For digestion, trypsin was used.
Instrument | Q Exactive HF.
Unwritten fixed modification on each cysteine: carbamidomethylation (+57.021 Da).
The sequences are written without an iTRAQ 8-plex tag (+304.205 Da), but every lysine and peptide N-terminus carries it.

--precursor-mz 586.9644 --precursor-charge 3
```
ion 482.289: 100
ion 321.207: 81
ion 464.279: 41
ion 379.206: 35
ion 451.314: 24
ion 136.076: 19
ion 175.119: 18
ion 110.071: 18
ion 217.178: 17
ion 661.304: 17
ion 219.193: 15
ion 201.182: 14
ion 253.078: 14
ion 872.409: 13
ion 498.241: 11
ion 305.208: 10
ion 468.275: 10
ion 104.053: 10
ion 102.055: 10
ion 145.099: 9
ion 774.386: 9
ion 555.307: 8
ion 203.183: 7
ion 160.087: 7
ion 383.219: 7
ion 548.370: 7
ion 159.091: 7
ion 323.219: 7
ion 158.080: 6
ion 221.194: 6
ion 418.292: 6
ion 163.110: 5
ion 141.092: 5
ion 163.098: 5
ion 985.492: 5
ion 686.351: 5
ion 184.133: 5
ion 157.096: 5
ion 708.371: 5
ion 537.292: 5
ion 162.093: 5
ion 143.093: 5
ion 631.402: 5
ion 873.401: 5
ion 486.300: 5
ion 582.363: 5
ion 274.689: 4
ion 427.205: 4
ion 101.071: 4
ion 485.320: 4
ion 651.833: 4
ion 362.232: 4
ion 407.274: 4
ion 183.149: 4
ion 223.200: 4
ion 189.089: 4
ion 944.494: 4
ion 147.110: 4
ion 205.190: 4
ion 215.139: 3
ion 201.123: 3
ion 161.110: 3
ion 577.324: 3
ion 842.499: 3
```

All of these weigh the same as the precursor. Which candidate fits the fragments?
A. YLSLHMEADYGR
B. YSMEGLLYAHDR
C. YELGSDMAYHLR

Answer: B (YSMEGLLYAHDR). The b and y ion matches total 2 for A, 11 for B and 2 for C.

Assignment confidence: near certain
Assigned peaks:
175.119	y1
427.205	y3
498.241	y4
661.304	y5
774.386	y6
944.494	y8
468.275	b1
555.307	b2
686.351	b3
872.409	b5
985.492	b6
537.292	b2-H2O
102.055	imm(E)
104.053	imm(M)
110.071	imm(H)
136.076	imm(Y)